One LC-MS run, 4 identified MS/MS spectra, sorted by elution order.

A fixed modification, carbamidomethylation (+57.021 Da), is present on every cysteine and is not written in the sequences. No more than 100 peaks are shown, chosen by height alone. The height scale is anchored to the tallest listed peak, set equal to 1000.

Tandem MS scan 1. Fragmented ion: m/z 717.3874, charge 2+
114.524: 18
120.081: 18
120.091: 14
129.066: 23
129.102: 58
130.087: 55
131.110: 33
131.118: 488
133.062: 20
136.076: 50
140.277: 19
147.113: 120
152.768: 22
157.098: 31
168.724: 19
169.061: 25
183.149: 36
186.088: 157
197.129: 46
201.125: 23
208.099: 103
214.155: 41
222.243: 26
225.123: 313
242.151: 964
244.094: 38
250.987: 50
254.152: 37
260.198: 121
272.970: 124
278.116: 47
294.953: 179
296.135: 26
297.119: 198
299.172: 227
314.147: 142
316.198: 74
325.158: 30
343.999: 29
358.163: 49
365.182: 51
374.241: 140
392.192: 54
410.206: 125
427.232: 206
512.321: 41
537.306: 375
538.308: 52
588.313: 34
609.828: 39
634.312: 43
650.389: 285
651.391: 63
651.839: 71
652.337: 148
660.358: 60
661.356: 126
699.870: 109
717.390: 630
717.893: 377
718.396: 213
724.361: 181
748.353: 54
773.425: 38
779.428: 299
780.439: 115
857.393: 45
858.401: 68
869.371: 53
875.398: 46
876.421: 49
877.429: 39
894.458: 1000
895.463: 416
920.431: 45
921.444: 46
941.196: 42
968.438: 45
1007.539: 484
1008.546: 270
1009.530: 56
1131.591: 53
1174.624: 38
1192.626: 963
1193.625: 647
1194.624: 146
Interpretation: LQGQLN[Deamidated]EIYNLK (0.99)
Mass error: +2.8 ppm; Protein's organism: Homo sapiens
Explained peaks: y1 147.113, y2 260.198, y3 374.241, y4 537.306, y5 650.389, y6 779.428, y7 894.458, y8 1007.539, y10 1192.626, b2 242.151, b3 299.172, b4 427.232, y1-H2O 129.102, y1-NH3 130.087, y10-H2O 1174.624, y11-H2O(2+) 651.839, y11-NH3(2+) 652.337, b2-NH3 225.123, b4-NH3 410.206, a2 214.155, prec(2+) 717.390, int. QG 186.088, int. YN 278.116, int. QGQ 314.147, int. LN[Deamidated]E 358.163, immonium Y 136.076, y4 iso1 538.308, y5 iso1 651.391, prec(2+) iso1 717.893, prec(2+) iso2 718.396, y6 iso1 780.439, y7 iso1 895.463, y8 iso1 1008.546, y10 iso1 1193.625, y10 iso2 1194.624

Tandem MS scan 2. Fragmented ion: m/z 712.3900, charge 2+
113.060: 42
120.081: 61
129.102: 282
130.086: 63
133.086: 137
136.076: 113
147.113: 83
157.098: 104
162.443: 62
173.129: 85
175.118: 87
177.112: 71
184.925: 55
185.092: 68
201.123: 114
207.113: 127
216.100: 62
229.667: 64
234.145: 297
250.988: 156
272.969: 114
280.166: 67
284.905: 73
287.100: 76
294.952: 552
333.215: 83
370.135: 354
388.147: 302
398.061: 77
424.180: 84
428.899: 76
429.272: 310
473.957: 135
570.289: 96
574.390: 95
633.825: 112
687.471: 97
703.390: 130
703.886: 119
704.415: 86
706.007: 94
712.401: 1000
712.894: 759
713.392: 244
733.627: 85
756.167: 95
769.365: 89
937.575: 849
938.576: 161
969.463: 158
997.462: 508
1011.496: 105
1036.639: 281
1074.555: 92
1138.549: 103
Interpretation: DGNTVSYLKLVSK (0.90)
Mass error: -4.5 ppm; Protein's organism: Homo sapiens
Explained peaks: y1 147.113, y2 234.145, y3 333.215, y5 574.390, y6 687.471, y8 937.575, y9 1036.639, b3 287.100, b4 388.147, y1-H2O 129.102, y1-NH3 130.086, y4-NH3 429.272, b4-H2O 370.135, b10-NH3 1074.555, prec-H2O(2+) 703.390, int. TV-CO 173.129, int. TV 201.123, int. NT 216.100, immonium Y 136.076, prec-H2O(2+) iso1 703.886, y8 iso1 938.576

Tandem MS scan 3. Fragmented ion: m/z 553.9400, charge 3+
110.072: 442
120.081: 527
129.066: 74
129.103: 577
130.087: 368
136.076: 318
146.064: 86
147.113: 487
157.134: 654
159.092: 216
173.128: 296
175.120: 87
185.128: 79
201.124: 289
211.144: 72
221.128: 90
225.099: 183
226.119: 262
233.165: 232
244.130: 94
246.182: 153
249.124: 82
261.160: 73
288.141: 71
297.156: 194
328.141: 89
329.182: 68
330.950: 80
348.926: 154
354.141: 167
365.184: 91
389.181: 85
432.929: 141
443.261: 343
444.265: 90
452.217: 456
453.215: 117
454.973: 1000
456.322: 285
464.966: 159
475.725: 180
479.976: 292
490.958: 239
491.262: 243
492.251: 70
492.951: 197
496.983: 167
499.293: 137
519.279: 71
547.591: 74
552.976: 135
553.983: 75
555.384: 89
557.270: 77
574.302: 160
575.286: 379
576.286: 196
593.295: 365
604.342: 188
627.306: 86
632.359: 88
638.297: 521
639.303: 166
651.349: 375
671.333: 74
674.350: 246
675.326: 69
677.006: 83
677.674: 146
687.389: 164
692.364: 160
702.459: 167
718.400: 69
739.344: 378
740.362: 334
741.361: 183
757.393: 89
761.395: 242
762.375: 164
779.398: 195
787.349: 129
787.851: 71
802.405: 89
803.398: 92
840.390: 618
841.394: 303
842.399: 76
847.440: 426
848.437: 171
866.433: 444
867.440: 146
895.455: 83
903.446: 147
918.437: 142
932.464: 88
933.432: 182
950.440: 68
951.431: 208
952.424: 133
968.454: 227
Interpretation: DKTFTVQTTWSSMK (0.99)
Mass error: +0.5 ppm; Protein's organism: Homo sapiens
Explained peaks: y1 147.113, y3 365.184, y4 452.217, y5 638.297, y6 739.344, y7 840.390, y8 968.454, b2 244.130, b4 492.251, b5 593.295, b5(2+) 297.156, b6 692.364, y1-H2O 129.103, y1-NH3 130.087, y8-H2O 950.440, y8-NH3 951.431, y8-H2O(2+) 475.725, b2-H2O 226.119, b5-H2O 575.286, b5-H2O(2+) 288.141, b6-H2O 674.350, b6-NH3 675.326, b7-H2O 802.405, b7-NH3 803.398, b8-H2O 903.446, int. TVQ 329.182, int. TTW 389.181, immonium F 120.081, immonium W 159.092, b5-H2O iso1 576.286, y5 iso1 639.303, y7 iso1 841.394, y7 iso2 842.399

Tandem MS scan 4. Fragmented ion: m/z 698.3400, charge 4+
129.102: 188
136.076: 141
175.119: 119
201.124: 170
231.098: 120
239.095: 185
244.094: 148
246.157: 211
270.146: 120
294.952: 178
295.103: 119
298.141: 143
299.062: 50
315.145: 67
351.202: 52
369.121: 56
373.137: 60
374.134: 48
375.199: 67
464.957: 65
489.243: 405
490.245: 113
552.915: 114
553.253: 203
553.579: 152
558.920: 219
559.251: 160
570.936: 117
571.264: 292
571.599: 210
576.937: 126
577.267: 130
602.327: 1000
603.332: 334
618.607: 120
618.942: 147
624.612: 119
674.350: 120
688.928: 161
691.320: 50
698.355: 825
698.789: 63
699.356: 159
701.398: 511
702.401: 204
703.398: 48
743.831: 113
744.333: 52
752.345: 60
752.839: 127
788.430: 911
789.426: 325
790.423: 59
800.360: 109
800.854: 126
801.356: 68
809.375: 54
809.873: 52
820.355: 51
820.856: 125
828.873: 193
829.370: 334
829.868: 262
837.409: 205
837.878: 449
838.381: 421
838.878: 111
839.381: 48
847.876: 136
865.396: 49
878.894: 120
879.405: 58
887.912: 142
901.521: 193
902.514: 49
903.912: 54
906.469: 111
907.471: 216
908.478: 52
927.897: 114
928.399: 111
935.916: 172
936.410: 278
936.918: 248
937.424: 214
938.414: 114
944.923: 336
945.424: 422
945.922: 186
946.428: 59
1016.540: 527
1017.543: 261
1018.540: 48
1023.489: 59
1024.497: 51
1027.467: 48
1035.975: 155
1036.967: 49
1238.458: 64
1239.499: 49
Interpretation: QWYKPHYQNSGGGNGVDLSVLNEAR with an M+1 precursor (0.90)
Protein's organism: Homo sapiens
Explained peaks: y1 175.119, y2 246.157, y3 375.199, y4 489.243, y5 602.327, y6 701.398, y6(2+) 351.202, y7 788.430, y8 901.521, y9 1016.540, b2 315.145, b13(2+) 752.345, b15(2+) 837.878, b15(3+) 558.920, b17(2+) 944.923, b13-NH3(2+) 743.831, b14-H2O(2+) 800.360, b14-NH3(2+) 800.854, b15-H2O(2+) 828.873, b15-NH3(2+) 829.370, b16-NH3(2+) 878.894, b17-H2O(2+) 935.916, b17-NH3(2+) 936.410, b19-H2O(2+) 1035.975, int. LS 201.124, int. NE 244.094, immonium Y 136.076, y4 iso1 490.245, b15(3+) iso1 559.251, y5 iso1 603.332, y6 iso1 702.401, y6 iso2 703.398, b13-NH3(2+) iso1 744.333, b14-NH3(2+) iso1 801.356, b15-NH3(2+) iso1 829.868, b15(2+) iso1 838.381, b15(2+) iso2 838.878, b15(2+) iso3 839.381, b17-NH3(2+) iso1 936.918, b17-NH3(2+) iso2 937.424, b17(2+) iso1 945.424, b17(2+) iso2 945.922, b17(2+) iso3 946.428, y9 iso1 1017.543, y9 iso2 1018.540

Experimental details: The sample was sourced from Homo sapiens. enzyme=trypsin. The technique used to fragment the peptides was HCD.